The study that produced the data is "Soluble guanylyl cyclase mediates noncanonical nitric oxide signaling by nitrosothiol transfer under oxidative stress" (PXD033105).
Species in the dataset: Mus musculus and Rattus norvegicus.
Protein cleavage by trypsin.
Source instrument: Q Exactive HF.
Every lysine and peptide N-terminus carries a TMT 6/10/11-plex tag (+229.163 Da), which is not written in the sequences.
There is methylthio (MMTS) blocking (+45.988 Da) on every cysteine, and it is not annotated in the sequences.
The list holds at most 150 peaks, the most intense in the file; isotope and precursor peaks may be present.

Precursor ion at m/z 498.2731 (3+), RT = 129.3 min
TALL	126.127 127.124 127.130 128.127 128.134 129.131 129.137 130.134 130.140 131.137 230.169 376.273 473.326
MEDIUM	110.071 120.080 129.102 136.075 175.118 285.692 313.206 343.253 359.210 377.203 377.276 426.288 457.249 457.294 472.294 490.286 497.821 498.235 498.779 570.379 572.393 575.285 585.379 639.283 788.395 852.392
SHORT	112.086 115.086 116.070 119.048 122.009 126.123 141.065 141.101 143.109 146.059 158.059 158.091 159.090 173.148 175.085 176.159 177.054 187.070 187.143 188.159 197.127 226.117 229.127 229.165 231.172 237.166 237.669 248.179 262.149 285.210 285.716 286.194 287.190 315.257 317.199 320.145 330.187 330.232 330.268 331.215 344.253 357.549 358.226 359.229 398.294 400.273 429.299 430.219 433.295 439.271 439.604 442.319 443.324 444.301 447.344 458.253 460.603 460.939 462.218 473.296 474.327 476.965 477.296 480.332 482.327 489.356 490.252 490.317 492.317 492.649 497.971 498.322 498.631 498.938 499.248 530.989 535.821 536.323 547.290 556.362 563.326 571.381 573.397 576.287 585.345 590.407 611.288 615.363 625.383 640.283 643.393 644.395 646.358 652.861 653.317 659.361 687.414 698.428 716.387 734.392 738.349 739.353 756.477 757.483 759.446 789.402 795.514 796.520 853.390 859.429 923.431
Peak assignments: tag reporter 126.123; tag reporter 126.127; tag reporter 127.124; tag reporter 127.130; tag reporter 128.127; tag reporter 128.134; tag reporter 129.131; tag reporter 129.137; tag reporter 130.134; tag reporter 130.140; tag reporter 131.137; tag ion 230.169; tag ion iso1 231.172; y_2^2 237.166; y_2^2 iso1 237.669; y_3^2 285.692; y_3^2 iso1 286.194; y_1 376.273; b_1 377.203; y_1 iso1 377.276; b_2-64 426.288; y_2 473.326; y_2 iso1 474.327; b_2 490.286; y_3 570.379; y_3 iso1 571.381; b_3-64 575.285; b_3-64 iso1 576.287; a_3 611.288; b_3 639.283; b_3 iso1 640.283; b_4 738.349; b_4 iso1 739.353; b_5-64 788.395; b_5-64 iso1 789.402; b_5 852.392; b_5 iso1 853.390; b_6-64 859.429; b_6 923.431
ID: M(+15.99)LCVNAPPK, 99%
Modified residues: oxidation on M1 | Share of listed intensity explained: 59% | Bonds covered: 8 of 8 | Measured neutral mass: 1491.797 Da | Residues the ladder does not order: none